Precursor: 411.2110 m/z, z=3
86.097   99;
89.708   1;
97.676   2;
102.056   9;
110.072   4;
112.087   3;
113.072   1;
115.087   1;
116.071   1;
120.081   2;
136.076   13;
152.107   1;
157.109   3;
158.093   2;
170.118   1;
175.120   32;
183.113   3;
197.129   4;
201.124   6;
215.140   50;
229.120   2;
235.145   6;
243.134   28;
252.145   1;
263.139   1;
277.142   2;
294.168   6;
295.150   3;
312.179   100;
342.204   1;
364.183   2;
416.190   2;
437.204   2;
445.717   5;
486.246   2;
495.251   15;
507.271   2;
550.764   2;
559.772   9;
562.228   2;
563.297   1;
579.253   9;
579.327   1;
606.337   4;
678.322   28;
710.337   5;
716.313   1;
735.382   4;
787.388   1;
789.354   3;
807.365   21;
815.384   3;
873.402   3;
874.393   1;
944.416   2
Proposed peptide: LEVYGSRDHR
Match confidence: 99%
Theoretical neutral mass: 1230.6105 Da
Error: +0.5 ppm
Share of listed intensity explained: 80%
Backbone bonds with an ion: 6 of 9
Stretches of unproven order: G5-D8
Labelled peaks:
86.097   99 [immonium L/I];
89.708   1 [n/a];
97.676   2 [n/a];
102.056   9 [immonium E];
110.072   4 [immonium H];
112.087   3 [immonium R-NH3];
113.072   1 [n/a];
115.087   1 [n/a];
116.071   1 [n/a];
120.081   2 [n/a];
136.076   13 [immonium Y];
152.107   1 [n/a];
157.109   3 [y1-H2O];
158.093   2 [y1-NH3];
170.118   1 [n/a];
175.120   32 [y1];
183.113   3 [n/a];
197.129   4 [n/a];
201.124   6 [int. EV-CO];
215.140   50 [a2];
229.120   2 [int. EV];
235.145   6 [int. VY-CO];
243.134   28 [b2];
252.145   1 [n/a];
263.139   1 [int. VY];
277.142   2 [n/a];
294.168   6 [y2-H2O];
295.150   3 [y2-NH3];
312.179   100 [y2];
342.204   1 [b3];
364.183   2 [y6++];
416.190   2 [int. GSRD];
437.204   2 [y7-NH3++];
445.717   5 [y7++];
486.246   2 [y8-H2O++];
495.251   15 [y8++];
507.271   2 [n/a];
550.764   2 [y9-H2O++];
559.772   9 [y9++];
562.228   2 [n/a];
563.297   1 [n/a];
579.253   9 [n/a];
579.327   1 [n/a];
606.337   4 [n/a];
678.322   28 [n/a];
710.337   5 [y6-NH3];
716.313   1 [n/a];
735.382   4 [n/a];
787.388   1 [n/a];
789.354   3 [n/a];
807.365   21 [n/a];
815.384   3 [n/a];
873.402   3 [y7-NH3];
874.393   1 [n/a];
944.416   2 [n/a]

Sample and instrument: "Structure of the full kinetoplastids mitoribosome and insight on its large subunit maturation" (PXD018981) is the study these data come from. Organisms in this study: Leishmania tarentolae and Trypanosoma cruzi cruzi. Proteins were cut into peptides with trypsin. Setup: Q Exactive, HCD.